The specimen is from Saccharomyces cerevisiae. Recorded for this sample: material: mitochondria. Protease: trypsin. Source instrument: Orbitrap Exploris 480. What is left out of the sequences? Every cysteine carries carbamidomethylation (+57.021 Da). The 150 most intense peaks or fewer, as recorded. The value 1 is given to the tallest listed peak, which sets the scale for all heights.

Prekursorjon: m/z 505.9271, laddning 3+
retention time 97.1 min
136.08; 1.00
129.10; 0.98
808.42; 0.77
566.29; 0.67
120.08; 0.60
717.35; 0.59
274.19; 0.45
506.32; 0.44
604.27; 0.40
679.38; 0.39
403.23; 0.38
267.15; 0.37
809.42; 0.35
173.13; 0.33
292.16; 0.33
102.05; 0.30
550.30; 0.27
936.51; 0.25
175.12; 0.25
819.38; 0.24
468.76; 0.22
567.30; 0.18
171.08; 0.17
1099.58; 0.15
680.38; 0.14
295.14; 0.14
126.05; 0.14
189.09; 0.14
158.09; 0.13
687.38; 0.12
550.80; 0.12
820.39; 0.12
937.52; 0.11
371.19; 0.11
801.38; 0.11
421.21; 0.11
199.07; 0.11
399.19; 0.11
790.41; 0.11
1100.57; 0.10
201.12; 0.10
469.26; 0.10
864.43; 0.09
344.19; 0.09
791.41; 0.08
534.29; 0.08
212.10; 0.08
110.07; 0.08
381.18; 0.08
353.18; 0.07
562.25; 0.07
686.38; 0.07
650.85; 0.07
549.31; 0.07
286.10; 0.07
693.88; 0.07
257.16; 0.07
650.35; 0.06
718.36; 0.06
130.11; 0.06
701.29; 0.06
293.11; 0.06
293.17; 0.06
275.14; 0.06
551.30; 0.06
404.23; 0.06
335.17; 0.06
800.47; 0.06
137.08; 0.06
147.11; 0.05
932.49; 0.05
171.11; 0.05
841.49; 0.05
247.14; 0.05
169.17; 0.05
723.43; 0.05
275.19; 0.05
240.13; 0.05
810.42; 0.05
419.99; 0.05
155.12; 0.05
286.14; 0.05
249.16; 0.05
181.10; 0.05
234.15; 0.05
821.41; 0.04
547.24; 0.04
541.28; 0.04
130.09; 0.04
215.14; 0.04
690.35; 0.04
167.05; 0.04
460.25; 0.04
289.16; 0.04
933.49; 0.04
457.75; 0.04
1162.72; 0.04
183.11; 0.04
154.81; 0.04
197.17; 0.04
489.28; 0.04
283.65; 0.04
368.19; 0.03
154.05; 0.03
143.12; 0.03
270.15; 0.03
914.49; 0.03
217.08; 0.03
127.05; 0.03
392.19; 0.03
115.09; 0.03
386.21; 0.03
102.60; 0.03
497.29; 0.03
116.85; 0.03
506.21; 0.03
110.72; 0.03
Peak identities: y1 +R 175.12 | y2 +V 274.19 | y3 +E 403.23 | y4 +Y 566.29 | y4 2+ 283.65 | y5 +L 679.38 | y6 +E 808.42 | y7 +K 936.51 | y7 2+ 468.76 | y8 +Y 1099.58 | y8 2+ 550.30 | y10 2+ +SI 650.35 | b2 +ES 217.08 | y1-NH3 158.09 | y2-NH3 257.16 | y4-NH3 2+ 275.14 | y6-H2O 790.41 | y7-NH3 2+ 460.25 | y8-H2O 2+ 541.28 | b2-H2O 199.07 | b3-H2O 286.10 | b4-H2O 399.19 | b5-H2O 562.25 | b7-H2O 819.38 | a1 102.05 | a2 189.09 | internal SI-CO 173.13 | internal SI-H2O 183.11 | internal SI 201.12 | internal YK 292.16 | internal YE 293.11 | internal YKE 421.21 | internal IYKE 534.29 | immonium Y 136.08 | immonium Y isotope 137.08 | y2 isotope 275.19 | internal YK isotope 293.17 | y3 isotope 404.23 | y7 2+ isotope 469.26 | y8 2+ isotope 550.80 | y8 2+ 2nd isotope 551.30 | y4 isotope 567.30 | y10 2+ isotope 650.85 | y5 isotope 680.38 | y6-H2O isotope 791.41 | y6 isotope 809.42 | y6 2nd isotope 810.42 | b7-H2O isotope 820.39 | y7 isotope 937.52
Rank 1: ESSIYKELYEVR
Confidence: confident
Backbone bonds with an ion: 9 of 11
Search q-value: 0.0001
From protein: Probable electron transfer flavoprotein-ubiquinone oxidoreductase, mitochondrial (CIR2, Q08822)